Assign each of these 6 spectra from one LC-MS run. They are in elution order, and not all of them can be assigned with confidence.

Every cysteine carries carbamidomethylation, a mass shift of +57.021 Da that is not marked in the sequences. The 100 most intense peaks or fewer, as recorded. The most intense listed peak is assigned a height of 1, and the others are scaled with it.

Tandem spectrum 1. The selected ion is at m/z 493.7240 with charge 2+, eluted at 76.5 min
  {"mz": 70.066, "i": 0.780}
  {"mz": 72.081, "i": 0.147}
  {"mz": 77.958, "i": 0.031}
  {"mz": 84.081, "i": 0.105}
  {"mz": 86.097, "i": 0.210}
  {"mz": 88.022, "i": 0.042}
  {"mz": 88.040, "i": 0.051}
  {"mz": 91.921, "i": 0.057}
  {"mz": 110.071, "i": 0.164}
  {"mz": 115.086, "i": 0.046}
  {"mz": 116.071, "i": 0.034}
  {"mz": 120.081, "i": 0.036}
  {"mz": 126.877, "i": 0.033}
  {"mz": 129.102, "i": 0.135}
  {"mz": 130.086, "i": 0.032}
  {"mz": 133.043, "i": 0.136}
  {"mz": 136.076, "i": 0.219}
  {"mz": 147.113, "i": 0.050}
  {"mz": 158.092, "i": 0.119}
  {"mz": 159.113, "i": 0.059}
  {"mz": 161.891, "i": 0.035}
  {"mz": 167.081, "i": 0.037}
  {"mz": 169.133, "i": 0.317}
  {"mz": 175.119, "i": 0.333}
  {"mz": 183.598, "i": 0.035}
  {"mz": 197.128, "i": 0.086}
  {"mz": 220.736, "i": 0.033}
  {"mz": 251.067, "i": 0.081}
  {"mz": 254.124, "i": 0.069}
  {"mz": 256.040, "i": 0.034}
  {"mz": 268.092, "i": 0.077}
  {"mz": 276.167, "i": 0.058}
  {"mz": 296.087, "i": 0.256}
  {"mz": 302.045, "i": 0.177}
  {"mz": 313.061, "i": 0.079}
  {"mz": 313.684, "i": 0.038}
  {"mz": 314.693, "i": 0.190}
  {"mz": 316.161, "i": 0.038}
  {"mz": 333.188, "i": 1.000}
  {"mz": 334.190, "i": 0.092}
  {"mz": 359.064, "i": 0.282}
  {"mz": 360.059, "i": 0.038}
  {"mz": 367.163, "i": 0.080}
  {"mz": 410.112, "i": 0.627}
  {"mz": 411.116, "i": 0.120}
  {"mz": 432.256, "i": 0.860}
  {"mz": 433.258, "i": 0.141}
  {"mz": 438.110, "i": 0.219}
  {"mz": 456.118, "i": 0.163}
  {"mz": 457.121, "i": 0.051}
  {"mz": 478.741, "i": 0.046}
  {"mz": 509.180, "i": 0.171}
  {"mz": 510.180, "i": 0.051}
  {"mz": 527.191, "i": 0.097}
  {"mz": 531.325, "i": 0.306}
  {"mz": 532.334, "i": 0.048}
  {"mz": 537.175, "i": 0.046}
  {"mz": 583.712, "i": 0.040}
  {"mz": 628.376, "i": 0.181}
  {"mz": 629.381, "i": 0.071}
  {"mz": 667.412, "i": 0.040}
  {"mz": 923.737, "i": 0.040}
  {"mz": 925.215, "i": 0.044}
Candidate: unassigned

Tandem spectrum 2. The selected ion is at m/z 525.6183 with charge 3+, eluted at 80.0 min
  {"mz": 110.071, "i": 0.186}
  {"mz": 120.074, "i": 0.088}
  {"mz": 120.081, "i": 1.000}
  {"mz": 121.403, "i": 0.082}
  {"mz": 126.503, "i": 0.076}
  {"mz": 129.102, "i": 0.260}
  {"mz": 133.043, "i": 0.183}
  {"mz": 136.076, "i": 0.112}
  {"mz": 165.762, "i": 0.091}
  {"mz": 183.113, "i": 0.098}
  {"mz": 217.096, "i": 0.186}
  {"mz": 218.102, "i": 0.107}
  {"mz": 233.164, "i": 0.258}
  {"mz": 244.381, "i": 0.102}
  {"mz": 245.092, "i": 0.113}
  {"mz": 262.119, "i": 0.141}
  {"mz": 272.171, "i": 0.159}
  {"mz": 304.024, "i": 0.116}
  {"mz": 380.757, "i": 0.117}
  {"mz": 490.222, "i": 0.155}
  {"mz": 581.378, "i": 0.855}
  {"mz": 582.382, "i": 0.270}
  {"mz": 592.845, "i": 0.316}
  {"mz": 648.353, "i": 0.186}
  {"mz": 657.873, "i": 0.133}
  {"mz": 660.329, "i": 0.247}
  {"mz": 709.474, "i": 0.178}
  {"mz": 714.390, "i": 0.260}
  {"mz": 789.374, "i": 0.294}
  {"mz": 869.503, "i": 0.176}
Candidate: FNETTLCKPLVPR [almost certain, 99%]
Intensity explained: 56%
Annotation: y2 272.171, y5 581.378, y6 709.474, y7 869.503, y10(2+) 592.845, y12(2+) 714.390, b2 262.119, b2-NH3 245.092, imm(F) 120.081, imm(C(cam)) 133.043, y5 iso1 582.382

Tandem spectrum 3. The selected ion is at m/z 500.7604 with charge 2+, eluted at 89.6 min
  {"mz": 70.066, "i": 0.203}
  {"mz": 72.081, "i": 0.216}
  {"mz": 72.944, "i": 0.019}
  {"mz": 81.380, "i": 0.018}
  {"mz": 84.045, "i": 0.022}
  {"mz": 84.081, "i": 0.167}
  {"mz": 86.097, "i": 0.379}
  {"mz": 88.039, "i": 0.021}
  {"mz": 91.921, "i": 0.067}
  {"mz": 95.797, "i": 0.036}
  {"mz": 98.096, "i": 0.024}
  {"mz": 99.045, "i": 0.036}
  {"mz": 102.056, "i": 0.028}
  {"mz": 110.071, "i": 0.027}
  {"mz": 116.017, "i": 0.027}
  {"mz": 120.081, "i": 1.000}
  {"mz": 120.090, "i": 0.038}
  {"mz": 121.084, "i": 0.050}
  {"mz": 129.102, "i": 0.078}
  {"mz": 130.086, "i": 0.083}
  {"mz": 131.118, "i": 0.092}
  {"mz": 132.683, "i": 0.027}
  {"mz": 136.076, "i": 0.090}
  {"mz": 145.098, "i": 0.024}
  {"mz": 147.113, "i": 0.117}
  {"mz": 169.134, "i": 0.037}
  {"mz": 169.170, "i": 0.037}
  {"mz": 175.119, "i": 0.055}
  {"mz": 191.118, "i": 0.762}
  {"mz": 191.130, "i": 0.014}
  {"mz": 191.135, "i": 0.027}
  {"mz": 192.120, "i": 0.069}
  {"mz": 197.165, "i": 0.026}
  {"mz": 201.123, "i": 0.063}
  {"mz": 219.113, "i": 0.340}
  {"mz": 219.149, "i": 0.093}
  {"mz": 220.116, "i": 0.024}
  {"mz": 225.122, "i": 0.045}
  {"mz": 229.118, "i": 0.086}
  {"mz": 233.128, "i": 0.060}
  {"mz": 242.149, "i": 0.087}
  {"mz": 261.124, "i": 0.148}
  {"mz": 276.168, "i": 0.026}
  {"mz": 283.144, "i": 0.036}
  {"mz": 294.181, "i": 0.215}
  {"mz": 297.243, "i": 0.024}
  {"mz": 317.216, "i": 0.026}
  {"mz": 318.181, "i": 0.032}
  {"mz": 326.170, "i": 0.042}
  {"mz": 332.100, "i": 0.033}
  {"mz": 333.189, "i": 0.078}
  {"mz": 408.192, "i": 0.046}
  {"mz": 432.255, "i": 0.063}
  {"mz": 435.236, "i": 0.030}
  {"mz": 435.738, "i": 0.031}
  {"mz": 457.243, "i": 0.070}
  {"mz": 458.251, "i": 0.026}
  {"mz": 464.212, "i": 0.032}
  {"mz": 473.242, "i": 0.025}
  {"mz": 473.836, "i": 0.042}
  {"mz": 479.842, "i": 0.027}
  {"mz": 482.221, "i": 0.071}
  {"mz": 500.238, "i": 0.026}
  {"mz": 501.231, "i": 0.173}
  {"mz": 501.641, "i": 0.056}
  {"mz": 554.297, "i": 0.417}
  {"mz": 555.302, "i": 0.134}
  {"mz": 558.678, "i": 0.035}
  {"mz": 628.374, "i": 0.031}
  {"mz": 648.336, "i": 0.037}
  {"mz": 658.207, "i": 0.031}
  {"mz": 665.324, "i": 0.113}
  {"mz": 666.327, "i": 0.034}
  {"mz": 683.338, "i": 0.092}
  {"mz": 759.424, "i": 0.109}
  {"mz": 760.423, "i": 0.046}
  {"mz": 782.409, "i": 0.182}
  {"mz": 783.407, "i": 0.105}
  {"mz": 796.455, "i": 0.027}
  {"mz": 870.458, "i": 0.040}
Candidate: AFVEPYFK [almost certain, 99%]
Intensity explained: 69%
Annotation: y1 147.113, y2 294.181, y3 457.243, y4 554.297, y5 683.338, y6 782.409, b2 219.113, b3 318.181, y1-H2O 129.102, y1-NH3 130.086, y2-H2O 276.168, y5-H2O 665.324, a2 191.118, int(VE-CO) 201.123, int(VE) 229.118, int(PY-CO) 233.128, int(PY) 261.124, int(VEP) 326.170, int(PYF) 408.192, int(FVEP) 473.242, imm(P) 70.066, imm(V) 72.081, imm(E-H2O) 84.045, imm(K-NH3) 84.081, imm(E) 102.056, imm(F) 120.081, imm(Y) 136.076, imm(F) iso1 121.084, a2 iso1 192.120, b2 iso1 220.116, y3 iso1 458.251, y4 iso1 555.302, y5-H2O iso1 666.327, y6 iso1 783.407

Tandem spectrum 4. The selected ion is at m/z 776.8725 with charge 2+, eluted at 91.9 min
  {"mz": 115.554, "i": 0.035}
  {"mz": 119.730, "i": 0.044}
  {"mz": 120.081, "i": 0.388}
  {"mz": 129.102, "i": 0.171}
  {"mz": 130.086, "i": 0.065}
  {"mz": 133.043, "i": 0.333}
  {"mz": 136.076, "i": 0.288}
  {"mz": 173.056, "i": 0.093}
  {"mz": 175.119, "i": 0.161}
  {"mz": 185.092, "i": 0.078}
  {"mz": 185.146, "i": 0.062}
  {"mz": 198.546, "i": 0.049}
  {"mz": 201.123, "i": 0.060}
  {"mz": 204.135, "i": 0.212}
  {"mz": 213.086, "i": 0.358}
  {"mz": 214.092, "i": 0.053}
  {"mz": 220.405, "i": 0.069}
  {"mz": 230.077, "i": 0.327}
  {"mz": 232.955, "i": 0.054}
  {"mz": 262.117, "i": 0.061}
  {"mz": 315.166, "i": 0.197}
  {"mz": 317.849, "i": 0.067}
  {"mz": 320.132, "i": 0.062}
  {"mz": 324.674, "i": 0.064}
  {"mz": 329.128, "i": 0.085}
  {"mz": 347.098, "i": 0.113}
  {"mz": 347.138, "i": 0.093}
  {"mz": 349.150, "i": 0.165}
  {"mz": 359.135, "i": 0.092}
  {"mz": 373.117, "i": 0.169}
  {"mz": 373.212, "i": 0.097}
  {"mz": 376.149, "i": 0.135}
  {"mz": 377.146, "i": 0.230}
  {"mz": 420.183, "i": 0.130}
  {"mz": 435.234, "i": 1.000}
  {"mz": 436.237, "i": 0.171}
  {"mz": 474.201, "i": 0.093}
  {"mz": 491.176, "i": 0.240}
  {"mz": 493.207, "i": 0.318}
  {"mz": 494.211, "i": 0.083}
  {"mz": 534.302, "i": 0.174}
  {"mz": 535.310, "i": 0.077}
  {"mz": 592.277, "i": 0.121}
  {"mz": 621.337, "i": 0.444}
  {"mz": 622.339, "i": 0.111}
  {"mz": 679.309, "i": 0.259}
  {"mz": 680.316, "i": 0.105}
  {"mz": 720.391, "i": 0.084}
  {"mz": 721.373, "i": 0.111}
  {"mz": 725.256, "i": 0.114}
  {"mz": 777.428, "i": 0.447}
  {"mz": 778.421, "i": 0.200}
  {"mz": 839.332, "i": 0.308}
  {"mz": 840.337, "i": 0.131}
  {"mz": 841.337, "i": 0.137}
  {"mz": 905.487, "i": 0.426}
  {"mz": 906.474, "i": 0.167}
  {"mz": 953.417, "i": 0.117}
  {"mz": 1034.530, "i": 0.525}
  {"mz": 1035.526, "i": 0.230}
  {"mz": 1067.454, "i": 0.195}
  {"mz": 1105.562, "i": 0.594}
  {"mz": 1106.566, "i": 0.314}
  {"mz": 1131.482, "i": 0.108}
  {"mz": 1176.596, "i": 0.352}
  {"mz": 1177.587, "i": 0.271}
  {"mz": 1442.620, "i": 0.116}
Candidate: DGGFAAEQGVSVPYR [almost certain, 99%]
Intensity explained: 49%
Annotation: y1 175.119, y3 435.234, y4 534.302, y5 621.337, y8 905.487, y9 1034.530, y10 1105.562, y11 1176.596, b2 173.056, b3 230.077, b4 377.146, b4-H2O 359.135, a4 349.150, int(GGF) 262.117, imm(F) 120.081, imm(Y) 136.076, y3 iso1 436.237, y4 iso1 535.310, y5 iso1 622.339, y9 iso1 1035.526, y10 iso1 1106.566

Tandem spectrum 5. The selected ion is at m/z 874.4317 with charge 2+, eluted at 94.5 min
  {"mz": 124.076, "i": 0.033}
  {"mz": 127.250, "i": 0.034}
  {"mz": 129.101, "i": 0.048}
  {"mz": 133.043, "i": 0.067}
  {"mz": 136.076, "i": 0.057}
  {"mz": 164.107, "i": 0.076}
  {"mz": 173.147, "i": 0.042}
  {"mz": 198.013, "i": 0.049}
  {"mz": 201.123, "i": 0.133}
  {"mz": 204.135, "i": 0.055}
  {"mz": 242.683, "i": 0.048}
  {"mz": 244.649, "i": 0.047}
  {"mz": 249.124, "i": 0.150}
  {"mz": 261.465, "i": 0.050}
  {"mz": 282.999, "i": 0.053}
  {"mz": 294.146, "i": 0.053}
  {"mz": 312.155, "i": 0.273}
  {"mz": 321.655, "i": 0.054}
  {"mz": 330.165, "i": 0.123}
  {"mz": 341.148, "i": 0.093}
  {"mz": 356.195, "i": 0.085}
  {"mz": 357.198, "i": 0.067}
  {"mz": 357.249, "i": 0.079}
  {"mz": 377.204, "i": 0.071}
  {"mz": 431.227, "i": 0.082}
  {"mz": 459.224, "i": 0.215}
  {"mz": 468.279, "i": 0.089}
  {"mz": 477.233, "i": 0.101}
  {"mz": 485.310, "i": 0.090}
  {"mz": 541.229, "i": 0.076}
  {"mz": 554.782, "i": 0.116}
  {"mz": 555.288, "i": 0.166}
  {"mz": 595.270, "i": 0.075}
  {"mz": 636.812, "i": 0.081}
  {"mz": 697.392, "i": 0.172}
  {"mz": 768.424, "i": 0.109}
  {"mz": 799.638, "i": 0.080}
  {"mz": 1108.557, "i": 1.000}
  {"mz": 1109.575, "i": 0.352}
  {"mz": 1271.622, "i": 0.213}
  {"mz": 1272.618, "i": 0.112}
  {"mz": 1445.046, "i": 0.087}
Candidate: EVTFYPQDAPDQPLK [almost certain, 99%]
Intensity explained: 63%
Annotation: y3 357.249, y4 485.310, y6 697.392, y7 768.424, y10 1108.557, y10(2+) 554.782, y11 1271.622, b3 330.165, b4 477.233, y1-H2O 129.101, y4-NH3 468.279, b3-H2O 312.155, b4-H2O 459.224, a2 201.123, int(TF) 249.124, int(PQD) 341.148, imm(Y) 136.076, y11 iso1 1272.618

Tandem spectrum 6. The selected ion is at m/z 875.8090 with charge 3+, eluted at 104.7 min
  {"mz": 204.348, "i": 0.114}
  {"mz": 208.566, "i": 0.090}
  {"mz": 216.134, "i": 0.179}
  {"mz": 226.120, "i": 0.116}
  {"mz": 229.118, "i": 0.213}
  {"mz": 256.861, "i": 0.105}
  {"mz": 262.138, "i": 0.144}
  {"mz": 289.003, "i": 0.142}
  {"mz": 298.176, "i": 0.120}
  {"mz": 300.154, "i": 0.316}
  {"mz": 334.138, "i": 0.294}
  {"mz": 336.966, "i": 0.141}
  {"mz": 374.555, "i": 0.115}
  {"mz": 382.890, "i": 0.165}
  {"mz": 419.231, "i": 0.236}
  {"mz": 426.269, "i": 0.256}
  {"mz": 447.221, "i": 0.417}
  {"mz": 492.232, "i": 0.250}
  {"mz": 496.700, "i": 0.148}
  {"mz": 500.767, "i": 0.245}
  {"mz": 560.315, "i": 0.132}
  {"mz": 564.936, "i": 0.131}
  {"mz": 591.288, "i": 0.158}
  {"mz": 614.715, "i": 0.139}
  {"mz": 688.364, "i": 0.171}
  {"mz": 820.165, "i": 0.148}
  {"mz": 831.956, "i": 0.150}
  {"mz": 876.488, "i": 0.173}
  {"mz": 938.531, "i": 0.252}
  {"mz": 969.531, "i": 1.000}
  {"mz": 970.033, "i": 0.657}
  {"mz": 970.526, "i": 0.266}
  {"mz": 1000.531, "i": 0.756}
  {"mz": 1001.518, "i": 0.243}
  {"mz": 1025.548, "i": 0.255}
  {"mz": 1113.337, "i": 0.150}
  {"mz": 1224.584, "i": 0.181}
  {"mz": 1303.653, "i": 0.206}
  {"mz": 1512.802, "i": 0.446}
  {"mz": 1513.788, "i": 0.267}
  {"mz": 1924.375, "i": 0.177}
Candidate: LDAFLQPLSKPLSSQPQAIVTEDK [highly likely, 90%]
Intensity explained: 62%
Annotation: y2 262.138, y4 492.232, y5 591.288, y9 1000.531, y9(2+) 500.767, y14 1512.802, y18(2+) 969.531, b2 229.118, b3 300.154, b4 447.221, b5 560.315, b6 688.364, a4 419.231, int(SK) 216.134, int(QP) 226.120, int(PLS) 298.176, int(DAF) 334.138, int(PLSK) 426.269, y18(2+) iso1 970.033

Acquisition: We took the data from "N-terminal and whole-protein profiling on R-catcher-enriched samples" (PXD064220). Source organism: Homo sapiens. Sample conditions: material: cell line lysate, R-catcher-enriched proteins; treatment: R-catcher pull-down (N-terminal arginylation binder); extract: whole-protein tryptic digest, high-pH RPLC fractionated; fraction: high-pH fraction 08. Peptides were generated by digestion with trypsin. Measured on Q Exactive (HCD).